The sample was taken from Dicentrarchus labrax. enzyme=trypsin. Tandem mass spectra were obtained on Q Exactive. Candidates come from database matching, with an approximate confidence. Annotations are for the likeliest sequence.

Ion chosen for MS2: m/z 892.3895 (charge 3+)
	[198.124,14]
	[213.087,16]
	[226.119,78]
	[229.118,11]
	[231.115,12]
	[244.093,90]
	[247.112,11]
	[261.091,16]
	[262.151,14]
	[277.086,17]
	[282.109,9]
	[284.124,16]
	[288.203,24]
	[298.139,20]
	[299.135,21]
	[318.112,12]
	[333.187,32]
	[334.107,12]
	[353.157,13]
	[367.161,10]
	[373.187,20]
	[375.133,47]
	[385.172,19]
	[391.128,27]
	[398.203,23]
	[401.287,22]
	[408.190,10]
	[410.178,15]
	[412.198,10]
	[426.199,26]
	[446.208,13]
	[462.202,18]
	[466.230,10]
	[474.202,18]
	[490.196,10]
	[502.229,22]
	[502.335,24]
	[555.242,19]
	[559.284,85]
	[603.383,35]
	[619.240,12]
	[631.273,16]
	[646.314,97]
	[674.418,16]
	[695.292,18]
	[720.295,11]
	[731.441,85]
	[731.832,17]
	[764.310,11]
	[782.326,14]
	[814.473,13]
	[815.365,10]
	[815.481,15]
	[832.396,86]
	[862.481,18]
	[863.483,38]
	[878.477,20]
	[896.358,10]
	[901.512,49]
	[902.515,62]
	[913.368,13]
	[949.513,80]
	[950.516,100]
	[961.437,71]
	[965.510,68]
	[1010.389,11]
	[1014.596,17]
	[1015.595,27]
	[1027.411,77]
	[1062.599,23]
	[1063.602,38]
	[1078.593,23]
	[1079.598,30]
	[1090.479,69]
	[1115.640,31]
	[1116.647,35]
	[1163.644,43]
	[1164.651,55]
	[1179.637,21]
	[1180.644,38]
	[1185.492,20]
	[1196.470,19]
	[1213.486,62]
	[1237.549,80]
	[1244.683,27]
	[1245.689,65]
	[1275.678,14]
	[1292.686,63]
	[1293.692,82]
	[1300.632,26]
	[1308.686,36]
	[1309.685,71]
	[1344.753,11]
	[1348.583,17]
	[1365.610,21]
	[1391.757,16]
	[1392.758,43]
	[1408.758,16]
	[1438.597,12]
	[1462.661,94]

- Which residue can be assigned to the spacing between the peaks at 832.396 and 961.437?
  Gap: 129.041 | Match: glutamate (E) | Residue mass: 129.043

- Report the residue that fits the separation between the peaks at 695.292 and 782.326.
  Gap of 87.034 observed, consistent with residue mass 87.032 for serine (S).

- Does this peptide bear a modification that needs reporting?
  No, none to report.

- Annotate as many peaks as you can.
  y(2) (262.151), y(3) (333.187), y(5) (559.284), y(6) (646.314), y(7) (832.396), y(8) (961.437), y(9) (1090.479), y(10) (1237.549), y(11) (1365.610), y(12) (1462.661), y(12)(2+) (731.832), b(3) (353.157), b(4) (410.178), b(7) (695.292), b(8) (782.326), b(9) (913.368), b(10) (1027.411), b(11) (1213.486), b(13) (1438.597), y(7)-NH3 (815.365), y(7)-NH3(2+) (408.190), y(11)-NH3 (1348.583), b(8)-H2O (764.310), b(10)-NH3 (1010.389), b(11)-NH3 (1196.470), a(11) (1185.492), internal-PEA (298.139), internal-PQF (373.187), internal-SPEA (385.172), internal-WPQ (412.198), internal-PQFE (502.229), internal-PQFEE (631.273)

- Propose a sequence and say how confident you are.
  {"NTHGPGMSMNWPQFEEWSPEASR": "99%"}

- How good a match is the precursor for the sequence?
  The calculated m/z equals 892.3849; accordingly, the error equals +5.1 ppm.

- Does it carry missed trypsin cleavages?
  Missed cleavages: none.

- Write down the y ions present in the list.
  y2, y3, y5, y6, y7, y8, y9, y10, y11 and y12.